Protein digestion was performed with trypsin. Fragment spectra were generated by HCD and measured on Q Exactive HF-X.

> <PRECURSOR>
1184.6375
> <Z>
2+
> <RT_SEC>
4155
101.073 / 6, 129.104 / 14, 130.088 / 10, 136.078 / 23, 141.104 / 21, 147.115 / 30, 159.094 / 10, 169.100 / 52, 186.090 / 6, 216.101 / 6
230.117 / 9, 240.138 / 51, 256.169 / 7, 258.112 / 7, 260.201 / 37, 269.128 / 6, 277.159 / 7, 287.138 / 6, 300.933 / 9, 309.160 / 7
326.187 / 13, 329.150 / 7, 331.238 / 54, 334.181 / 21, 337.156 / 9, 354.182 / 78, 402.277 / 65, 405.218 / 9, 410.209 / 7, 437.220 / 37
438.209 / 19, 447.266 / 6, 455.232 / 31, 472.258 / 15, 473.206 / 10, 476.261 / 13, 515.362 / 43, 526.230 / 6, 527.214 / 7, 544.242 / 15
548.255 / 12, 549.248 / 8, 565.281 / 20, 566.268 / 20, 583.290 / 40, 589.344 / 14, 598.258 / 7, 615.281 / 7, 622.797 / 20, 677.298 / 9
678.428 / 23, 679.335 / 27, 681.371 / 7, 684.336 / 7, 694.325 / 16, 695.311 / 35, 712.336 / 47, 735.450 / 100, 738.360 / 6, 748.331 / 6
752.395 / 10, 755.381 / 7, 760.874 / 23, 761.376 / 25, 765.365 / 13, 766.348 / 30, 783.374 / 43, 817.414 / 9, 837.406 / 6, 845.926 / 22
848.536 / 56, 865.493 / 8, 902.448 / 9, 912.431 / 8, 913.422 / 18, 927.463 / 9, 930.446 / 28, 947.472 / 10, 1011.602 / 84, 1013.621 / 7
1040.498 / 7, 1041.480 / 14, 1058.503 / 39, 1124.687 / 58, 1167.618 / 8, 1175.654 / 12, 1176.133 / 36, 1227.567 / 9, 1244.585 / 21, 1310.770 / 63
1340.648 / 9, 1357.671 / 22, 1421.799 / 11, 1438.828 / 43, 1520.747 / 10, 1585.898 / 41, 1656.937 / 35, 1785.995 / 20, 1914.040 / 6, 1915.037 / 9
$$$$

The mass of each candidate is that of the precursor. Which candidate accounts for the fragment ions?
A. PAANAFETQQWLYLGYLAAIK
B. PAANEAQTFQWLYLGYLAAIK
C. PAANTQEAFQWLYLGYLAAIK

Pick C, PAANTQEAFQWLYLGYLAAIK.

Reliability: very high
What each peak is: 101.073 is immonium Q, 129.104 is y1-H2O+, 130.088 is y1-NH3+, 136.078 is immonium Y, 141.104 is a2+, 147.115 is y1+, 159.094 is immonium W, 169.100 is b2+, 186.090 is AN internal, 216.101 is NT internal, 230.117 is TQ internal, 240.138 is b3+, 256.169 is LAA internal, 258.112 is QE internal, 260.201 is y2+, 269.128 is ANT-H2O internal, 277.159 is LY internal, 287.138 is ANT internal, 326.187 is a4+, 329.150 is QEA internal, 331.238 is y3+, 334.181 is YLG internal, 337.156 is b4-NH3+, 354.182 is b4+, 402.277 is y4+, 405.218 is GYLA internal, 437.220 is b5-H2O+, 438.209 is b5-NH3+, 447.266 is LYLG internal, 455.232 is b5+, 473.206 is NTQE internal, 515.362 is y5+, 565.281 is b6-H2O+, 566.268 is b6-NH3+, 583.290 is b6+, 678.428 is y6+, 684.336 is a7+, 694.325 is b7-H2O+, 695.311 is b7-NH3+, 712.336 is b7+, 735.450 is y7+, 755.381 is a8+, 765.365 is b8-H2O+, 766.348 is b8-NH3+, 783.374 is b8+, 848.536 is y8+, 902.448 is a9+, 912.431 is b9-H2O+, 913.422 is b9-NH3+, 930.446 is b9+, 1011.602 is y9+, 1040.498 is b10-H2O+, 1041.480 is b10-NH3+, 1058.503 is b10+, 1124.687 is y10+, 1176.133 is p-NH3++, 1227.567 is b11-NH3+, 1244.585 is b11+, 1310.770 is y11+, 1340.648 is b12-NH3+, 1357.671 is b12+, 1421.799 is y12-NH3+, 1438.828 is y12+, 1520.747 is b13+, 1585.898 is y13+, 1656.937 is y14+, 1785.995 is y15+, 1914.040 is y16+, 1915.037 is y16+ M+1